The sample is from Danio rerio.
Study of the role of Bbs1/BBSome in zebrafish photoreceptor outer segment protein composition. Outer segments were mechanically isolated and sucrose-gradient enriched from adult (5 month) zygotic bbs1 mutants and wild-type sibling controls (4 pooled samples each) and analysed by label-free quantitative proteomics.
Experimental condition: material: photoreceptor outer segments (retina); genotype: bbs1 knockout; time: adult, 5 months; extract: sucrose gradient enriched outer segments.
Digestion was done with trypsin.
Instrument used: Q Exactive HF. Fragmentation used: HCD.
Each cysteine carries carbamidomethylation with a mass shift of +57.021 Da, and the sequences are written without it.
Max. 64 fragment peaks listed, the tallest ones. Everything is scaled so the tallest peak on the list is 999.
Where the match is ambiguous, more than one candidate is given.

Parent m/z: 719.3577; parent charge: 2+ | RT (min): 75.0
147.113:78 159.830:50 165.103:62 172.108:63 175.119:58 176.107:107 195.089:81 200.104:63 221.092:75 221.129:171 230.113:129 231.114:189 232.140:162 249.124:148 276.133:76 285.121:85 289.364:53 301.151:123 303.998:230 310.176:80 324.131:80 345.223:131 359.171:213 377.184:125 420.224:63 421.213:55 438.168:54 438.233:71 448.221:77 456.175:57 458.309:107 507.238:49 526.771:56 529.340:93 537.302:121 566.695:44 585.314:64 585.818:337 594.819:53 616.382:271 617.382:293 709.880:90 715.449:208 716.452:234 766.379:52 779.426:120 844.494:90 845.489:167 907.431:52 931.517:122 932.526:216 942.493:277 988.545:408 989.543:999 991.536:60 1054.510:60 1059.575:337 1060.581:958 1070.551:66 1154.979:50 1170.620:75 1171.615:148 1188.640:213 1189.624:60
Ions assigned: 942.49 is y7+, 537.30 is y4+, 779.43 is y6+, 310.18 is y2+, 147.11 is y1+, 221.09 is b2+, 438.23 is y3+, 1070.55 is y8+, 420.22 is y3-H2O+, 526.77 is y8-H2O++, 421.21 is y3-NH3+
Interpretation: YGFQYELVQYK
Confidence in the match: strong
PTMs: none | Molecular formula: C70H96N14O19 | Intensity explained: 11% | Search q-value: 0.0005 | Precursor neutral mass: 1436.701 Da